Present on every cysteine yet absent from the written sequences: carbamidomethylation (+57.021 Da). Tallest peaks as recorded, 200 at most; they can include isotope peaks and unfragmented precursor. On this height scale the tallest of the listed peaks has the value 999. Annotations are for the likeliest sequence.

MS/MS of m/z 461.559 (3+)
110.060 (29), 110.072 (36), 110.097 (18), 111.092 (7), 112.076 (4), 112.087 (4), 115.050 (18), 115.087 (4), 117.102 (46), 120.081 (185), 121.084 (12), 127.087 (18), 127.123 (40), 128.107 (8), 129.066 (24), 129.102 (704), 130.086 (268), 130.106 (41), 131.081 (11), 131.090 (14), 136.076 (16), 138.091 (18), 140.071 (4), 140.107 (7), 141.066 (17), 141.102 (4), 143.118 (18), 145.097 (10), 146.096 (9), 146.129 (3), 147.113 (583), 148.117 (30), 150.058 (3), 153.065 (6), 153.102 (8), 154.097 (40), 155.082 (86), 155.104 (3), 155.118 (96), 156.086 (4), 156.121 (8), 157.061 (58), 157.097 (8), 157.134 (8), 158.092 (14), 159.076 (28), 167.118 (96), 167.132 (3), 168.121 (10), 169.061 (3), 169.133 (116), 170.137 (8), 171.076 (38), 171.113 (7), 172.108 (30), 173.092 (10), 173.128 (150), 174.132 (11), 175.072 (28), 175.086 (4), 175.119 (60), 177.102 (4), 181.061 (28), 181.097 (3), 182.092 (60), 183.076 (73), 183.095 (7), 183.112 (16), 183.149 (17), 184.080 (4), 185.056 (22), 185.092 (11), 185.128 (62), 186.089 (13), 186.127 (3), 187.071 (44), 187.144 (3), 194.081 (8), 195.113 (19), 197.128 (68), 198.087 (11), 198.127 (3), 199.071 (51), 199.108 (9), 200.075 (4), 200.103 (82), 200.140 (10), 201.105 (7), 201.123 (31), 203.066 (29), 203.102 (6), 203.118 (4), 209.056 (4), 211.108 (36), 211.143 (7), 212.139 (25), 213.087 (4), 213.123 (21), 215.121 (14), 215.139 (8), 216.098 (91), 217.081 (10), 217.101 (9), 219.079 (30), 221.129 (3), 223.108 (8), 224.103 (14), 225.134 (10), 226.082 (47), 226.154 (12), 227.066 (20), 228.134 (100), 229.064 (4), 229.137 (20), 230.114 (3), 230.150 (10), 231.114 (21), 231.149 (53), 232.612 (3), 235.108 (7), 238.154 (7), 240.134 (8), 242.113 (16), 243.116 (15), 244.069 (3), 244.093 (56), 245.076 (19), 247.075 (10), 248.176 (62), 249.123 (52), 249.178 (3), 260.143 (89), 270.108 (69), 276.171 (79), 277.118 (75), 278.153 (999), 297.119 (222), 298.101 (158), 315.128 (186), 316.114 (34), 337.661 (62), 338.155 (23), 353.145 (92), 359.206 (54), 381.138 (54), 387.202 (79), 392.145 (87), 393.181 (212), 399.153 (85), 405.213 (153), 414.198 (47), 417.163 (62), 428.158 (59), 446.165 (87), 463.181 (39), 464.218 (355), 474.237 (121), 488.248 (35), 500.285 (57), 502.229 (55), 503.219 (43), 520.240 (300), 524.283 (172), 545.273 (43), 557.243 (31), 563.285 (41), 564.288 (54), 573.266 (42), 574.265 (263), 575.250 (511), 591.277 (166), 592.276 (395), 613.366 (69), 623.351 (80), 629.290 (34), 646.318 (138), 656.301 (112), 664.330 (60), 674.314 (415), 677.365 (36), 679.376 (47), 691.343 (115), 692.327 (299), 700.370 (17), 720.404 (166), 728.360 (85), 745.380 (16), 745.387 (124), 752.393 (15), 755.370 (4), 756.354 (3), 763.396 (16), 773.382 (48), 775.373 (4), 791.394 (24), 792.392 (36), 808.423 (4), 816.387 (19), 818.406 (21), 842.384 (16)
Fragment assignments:
120.08 → imm. F
121.08 → imm. F M+1
129.10 → y1-H2O
130.09 → y1-NH3
130.11 → y1-H2O M+1
131.09 → y1-NH3 M+1
145.10 → internal-AT-CO
147.11 → y1
148.12 → y1 M+1
155.08 → internal-AT-H2O
156.09 → internal-AT-H2O M+1
159.08 → internal-DA-CO
172.11 → internal-QA-CO
173.09 → internal-AT
173.13 → internal-TV-CO
174.13 → internal-TV-CO M+1
183.11 → internal-TV-H2O
187.07 → internal-DA
200.10 → internal-QA
200.14 → internal-VQ-CO
201.11 → internal-QA M+1
201.12 → internal-TV
217.08 → internal-ED-CO
219.08 → internal-DM-CO
227.07 → internal-ED-H2O
228.13 → internal-VQ
229.14 → internal-VQ M+1
232.61 → y4^2
245.08 → internal-ED
247.08 → internal-DM
248.18 → a2
249.12 → internal-FE-CO
249.18 → a2 M+1
260.14 → y2-H2O
276.17 → b2
277.12 → internal-FE
278.15 → y2
298.10 → internal-EDA-H2O
315.13 → internal-QAD
316.11 → internal-EDA
337.66 → b6-H2O^2
338.16 → b6-NH3^2
387.20 → b3-H2O
392.15 → internal-FED
393.18 → y3
405.21 → b3
414.20 → internal-VQAD
417.16 → internal-EDAT
463.18 → internal-FEDA
464.22 → y4
502.23 → b4-H2O
520.24 → b4
563.29 → a5
573.27 → b5-H2O
574.27 → y5-H2O
575.25 → y5-NH3
591.28 → b5
592.28 → y5
664.33 → a6
674.31 → b6-H2O
691.34 → y6
692.33 → b6
763.40 → a7
773.38 → b7-H2O
775.37 → y7-NH3
791.39 → b7
792.39 → y7
Potential peptides: {"KFEDATVQADMK": 0.99}
Intensity explained: 66%
Bond coverage: 10 of 11
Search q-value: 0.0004
Measured neutral mass: 1381.655 Da

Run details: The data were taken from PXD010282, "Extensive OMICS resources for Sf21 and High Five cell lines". The study covers Spodoptera frugiperda and Trichoplusia ni. Experimental condition: strain: Sf21; material: cells; extract: tryptic peptides, high pH reversed-phase prefractionated; method: MaxQuant Andromeda peak list, HCD FTMS. Digested with trypsin. Multiply charged fragments may be listed at their singly charged m/z, since the data were charge-deconvoluted.